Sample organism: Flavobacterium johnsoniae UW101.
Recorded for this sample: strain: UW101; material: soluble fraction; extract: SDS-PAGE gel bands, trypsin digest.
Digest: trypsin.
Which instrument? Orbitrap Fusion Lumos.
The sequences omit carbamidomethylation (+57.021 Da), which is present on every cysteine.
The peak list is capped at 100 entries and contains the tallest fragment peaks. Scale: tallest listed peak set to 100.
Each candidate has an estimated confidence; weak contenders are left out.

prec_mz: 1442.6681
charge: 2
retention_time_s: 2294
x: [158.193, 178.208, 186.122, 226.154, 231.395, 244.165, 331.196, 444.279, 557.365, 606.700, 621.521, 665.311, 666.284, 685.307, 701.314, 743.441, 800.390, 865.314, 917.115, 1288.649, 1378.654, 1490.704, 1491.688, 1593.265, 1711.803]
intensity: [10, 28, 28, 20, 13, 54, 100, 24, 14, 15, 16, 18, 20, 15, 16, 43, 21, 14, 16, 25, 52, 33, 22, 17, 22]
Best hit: NVNSGTGAVLM[Oxidation]NGYSDSGASQDWLISPK - highly likely
Mods: oxidation on M11 | Monoisotopic mass: 2883.3345 Da | Precursor error: -4.5 ppm | Protein: Endonuclease/exonuclease/phosphatase (Fjoh_0074, A5FNW0) | Location: 494-521 | Taxon: Flavobacterium johnsoniae | Observed mass: 2883.322 Da | Order not shown by the fragments: N1-A8, L10-Y14, S15-D16, S17-D22, P27-K28
Peak labels: a2 at 186.12 | y2-18 at 226.15 | y2 at 244.17 | y3 at 331.20 | y4 at 444.28 | y5 at 557.37 | b8 at 701.31 | y6 at 743.44 | b9 at 800.39 | y12 at 1288.65 | y14 at 1490.70